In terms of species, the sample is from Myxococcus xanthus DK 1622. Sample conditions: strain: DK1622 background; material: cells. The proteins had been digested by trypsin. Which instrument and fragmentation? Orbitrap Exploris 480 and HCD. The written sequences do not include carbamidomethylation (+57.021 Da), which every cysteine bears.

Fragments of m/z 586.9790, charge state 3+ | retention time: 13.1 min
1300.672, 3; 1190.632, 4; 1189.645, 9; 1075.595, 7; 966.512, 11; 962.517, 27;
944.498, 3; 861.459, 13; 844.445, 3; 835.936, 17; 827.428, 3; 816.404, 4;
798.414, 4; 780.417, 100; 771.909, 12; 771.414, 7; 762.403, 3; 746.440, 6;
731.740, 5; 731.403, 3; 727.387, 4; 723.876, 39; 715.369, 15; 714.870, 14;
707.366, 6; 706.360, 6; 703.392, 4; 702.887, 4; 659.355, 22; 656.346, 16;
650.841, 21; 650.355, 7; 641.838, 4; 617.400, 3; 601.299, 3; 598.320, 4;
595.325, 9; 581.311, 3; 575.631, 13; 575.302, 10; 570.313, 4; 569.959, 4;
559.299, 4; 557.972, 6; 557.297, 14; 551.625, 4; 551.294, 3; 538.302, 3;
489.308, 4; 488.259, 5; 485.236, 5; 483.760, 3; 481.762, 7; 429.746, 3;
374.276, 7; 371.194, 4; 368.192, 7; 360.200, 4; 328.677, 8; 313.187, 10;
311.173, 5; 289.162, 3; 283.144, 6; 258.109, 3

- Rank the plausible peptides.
  AQLEQNITDEKDKVK (near certain, 99%)

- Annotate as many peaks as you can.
  780.417 -> y13++; 723.876 -> y12++; 962.517 -> y8; 659.355 -> y11++; 650.841 -> y11-NH3++; 835.936 -> y14-NH3++; 715.369 -> y12-NH3++; 714.870 -> y12-H2O++; 771.909 -> y13-NH3++; 313.187 -> b3; 595.325 -> y10++; 1189.645 -> y10; 650.355 -> y11-H2O++; 374.276 -> y3; 481.762 -> y8++; 771.414 -> y13-H2O++; 1075.595 -> y9; 746.440 -> y6; 485.236 -> int(LEQN); 489.308 -> y4; 371.194 -> int(QLE); 944.498 -> y8-H2O; 617.400 -> y5; 844.445 -> y14++; 538.302 -> y9++; 258.109 -> int(EQ); 1300.672 -> y11-NH3